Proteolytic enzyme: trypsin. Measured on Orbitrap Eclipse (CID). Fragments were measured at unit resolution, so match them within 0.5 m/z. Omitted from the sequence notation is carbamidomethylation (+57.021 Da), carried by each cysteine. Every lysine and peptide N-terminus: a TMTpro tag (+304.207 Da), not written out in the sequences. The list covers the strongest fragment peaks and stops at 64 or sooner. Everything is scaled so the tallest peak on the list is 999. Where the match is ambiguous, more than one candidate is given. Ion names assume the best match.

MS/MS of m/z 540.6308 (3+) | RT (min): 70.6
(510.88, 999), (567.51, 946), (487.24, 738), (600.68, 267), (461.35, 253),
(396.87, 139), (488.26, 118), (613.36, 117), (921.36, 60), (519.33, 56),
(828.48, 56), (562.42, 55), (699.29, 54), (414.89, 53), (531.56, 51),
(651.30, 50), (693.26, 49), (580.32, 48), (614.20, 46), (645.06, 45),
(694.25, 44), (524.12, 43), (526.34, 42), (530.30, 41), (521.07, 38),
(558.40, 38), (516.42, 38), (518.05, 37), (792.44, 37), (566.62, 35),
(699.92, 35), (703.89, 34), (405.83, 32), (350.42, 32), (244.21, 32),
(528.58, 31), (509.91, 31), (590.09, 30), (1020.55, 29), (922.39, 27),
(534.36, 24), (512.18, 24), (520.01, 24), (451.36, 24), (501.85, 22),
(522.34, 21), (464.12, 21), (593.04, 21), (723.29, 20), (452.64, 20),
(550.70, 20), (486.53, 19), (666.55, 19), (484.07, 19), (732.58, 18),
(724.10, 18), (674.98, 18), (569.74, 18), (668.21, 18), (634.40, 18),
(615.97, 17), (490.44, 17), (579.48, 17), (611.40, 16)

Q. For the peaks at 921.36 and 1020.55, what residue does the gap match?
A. The residue matching the gap of 99.19 is valine (V), residue mass 99.07.

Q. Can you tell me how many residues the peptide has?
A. It contains 12 residues.

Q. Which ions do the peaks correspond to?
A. 487.24 -> y4, 699.29 -> y6 +VL, 350.42 -> y6^2, 828.48 -> y7 +E, 414.89 -> y7^2, 562.42 -> b3 +AGE, 693.26 -> b4 +M, 792.44 -> b5 +V, 396.87 -> b5^2, 921.36 -> b6 +E, 461.35 -> b6^2, 1020.55 -> b7 +V, 510.88 -> b7^2, 567.51 -> b8^2 +L, 534.36 -> a3, 488.26 -> y4 13C, 922.39 -> b6 13C

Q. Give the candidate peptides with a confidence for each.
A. AGEMVEVLPSQR
Assignment confidence: 0.99